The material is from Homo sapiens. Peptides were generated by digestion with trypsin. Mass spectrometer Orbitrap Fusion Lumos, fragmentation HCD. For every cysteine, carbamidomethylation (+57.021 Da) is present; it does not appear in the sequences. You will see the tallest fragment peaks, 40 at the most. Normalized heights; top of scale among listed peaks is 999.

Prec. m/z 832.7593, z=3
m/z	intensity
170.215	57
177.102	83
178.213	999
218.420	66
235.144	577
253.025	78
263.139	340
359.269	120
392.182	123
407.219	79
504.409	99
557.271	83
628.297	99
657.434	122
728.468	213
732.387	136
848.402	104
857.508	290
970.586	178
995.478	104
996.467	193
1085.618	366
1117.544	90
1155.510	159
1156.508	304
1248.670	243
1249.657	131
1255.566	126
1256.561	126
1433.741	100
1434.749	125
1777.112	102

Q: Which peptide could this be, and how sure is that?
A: YVETQAK[+114.0429]ENAYDLEANLAVLK (0.99)

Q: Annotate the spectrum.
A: a2 (235.144), b2 (263.139), y3 (359.269), b3 (392.182), AK[+114.0429]EN internal (557.271), y6 (657.434), y7 (728.468), y8 (857.508), y9 (970.586), y10 (1085.618), y11 (1248.670), y13 (1433.741), y13 M+1 (1434.749)

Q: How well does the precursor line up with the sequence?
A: Using the theoretical m/z of 832.7587, one obtains an error of +0.7 ppm.

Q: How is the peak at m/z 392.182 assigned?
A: It is b3 at m/z 392.182: the first 3 residues (YVE), charge 1+.

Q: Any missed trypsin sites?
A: No site was missed.